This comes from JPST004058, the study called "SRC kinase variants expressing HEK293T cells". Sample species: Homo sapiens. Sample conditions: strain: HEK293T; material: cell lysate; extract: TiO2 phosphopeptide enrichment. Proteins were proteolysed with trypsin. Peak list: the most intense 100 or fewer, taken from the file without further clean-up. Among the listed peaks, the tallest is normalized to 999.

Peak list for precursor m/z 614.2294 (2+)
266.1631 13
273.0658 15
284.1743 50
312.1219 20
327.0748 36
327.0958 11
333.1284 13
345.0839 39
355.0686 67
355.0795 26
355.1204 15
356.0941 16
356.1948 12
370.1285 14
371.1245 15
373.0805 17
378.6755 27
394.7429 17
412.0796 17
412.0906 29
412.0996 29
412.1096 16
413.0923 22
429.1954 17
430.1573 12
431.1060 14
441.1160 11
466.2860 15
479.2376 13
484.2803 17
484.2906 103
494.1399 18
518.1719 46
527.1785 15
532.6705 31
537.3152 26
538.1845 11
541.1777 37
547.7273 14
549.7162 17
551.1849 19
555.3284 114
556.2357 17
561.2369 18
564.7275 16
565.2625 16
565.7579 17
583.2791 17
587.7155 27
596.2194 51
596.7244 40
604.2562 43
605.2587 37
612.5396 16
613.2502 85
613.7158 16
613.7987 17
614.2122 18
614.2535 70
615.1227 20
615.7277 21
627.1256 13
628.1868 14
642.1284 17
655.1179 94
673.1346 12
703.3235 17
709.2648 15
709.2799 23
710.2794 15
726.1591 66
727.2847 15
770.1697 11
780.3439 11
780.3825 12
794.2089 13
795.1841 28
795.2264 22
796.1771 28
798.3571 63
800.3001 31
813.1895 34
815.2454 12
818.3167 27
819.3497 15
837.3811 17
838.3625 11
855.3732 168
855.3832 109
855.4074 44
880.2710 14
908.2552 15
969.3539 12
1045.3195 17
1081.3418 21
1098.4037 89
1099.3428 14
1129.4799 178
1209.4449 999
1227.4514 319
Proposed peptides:
- EY[Phospho]GY[Phospho]ASLHK (near certain)
Mods: phosphorylation on Y2 and phosphorylation on Y4 | Molecular formula: C49H72N12O21P2 | Cleavages seen: 7 of 8 | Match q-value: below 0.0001 | Protein match: Chromodomain-helicase-DNA-binding protein 1 (CHD1, O14646) | Observed mass: 1226.444 Da
Peak identities: y2-18 at 266.1631; y2 at 284.1743; a2 at 345.0839; b2-18 at 355.0686; b2 at 373.0805; b3-18 at 412.0906; y4-18 at 466.2860; y4 at 484.2906; y5-18 at 537.3152; b8^2 at 541.1777; y8^2 at 549.7162; y5 at 555.3284; b4-18 at 655.1179; b4 at 673.1346; b5-18 at 726.1591; y6-18 at 780.3439; y6 at 798.3571; b6-18 at 813.1895; y7-18 at 837.3811; y7-17 at 838.3625; y7 at 855.3732; b8 at 1081.3418; y8 at 1098.4037; precursor at 1227.4514